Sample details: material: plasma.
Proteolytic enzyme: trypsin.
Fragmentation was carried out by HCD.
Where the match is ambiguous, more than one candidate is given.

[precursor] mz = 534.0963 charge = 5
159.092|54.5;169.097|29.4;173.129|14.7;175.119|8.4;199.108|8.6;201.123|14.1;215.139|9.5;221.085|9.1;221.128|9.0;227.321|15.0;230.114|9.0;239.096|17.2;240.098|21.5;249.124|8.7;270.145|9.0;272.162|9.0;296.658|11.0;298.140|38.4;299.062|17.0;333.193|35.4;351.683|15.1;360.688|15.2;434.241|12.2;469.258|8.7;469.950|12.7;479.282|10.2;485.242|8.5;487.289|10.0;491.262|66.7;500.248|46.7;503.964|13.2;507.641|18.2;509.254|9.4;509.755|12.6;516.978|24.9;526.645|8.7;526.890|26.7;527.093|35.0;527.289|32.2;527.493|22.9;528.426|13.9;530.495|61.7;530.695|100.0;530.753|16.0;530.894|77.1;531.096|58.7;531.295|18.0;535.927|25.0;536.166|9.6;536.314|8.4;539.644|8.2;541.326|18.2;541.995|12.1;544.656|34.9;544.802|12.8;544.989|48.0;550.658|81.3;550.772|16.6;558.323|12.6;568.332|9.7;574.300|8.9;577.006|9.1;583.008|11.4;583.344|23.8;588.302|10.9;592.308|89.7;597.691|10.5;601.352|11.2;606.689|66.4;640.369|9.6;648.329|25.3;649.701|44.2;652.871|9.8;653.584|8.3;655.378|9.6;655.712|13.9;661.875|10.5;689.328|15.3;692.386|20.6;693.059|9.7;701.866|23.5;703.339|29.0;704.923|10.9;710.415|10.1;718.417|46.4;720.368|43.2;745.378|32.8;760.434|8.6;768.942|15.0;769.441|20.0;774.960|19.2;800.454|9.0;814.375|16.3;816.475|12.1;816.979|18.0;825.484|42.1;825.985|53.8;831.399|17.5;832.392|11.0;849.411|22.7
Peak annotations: 333.19 [y2], 434.24 [y3], 491.26 [y4], 592.31 [y5], 296.66 [y5^2], 720.37 [y6], 360.69 [y6^2], 849.41 [y7], 509.25 [y9^2], 487.29 [b5], 558.32 [b6], 800.45 [b8], 469.26 [b9^2], 661.88 [b13^2], 718.42 [b14^2], 479.28 [b14^3], 774.96 [b15^2], 516.98 [b15^3], 825.48 [b16^2], 550.66 [b16^3], 583.01 [b17^3], 606.69 [b18^3], 649.70 [b19^3], 692.39 [b20^3], 574.30 [y5-H2O], 703.34 [y6-NH3], 351.68 [y6-H2O^2], 831.40 [y7-H2O], 832.39 [y7-NH3], 500.25 [y9-H2O^2], 550.77 [y10-H2O^2], 199.11 [b2-NH3], 652.87 [b13-H2O^2], 816.48 [b16-H2O^2], 816.98 [b16-NH3^2], 530.50 [precursor-H2O^5], 530.70 [precursor-NH3^5], 169.10 [int PA], 173.13 [int SI-CO], 201.12 [int SI], 215.14 [int LT], 230.11 [int QT], 270.15 [int TPA], 272.16 [int ISA], 298.14 [int PAE], 159.09 [imm. W], 530.89 [precursor-NH3^5 M+1], 531.10 [precursor-NH3^5 M+2], 531.30 [precursor-NH3^5 M+3], 583.34 [b17^3 M+1], 825.99 [b16^2 M+1]
First choice: KSISAALEHKVSALLTPAEQTGTWK, confident, 99%
Precursor mass error: +0.5 ppm
Intensity explained: 66%
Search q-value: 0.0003
Order not shown by the fragments: K1-A5, L7-E8, K10-A13, W24-K25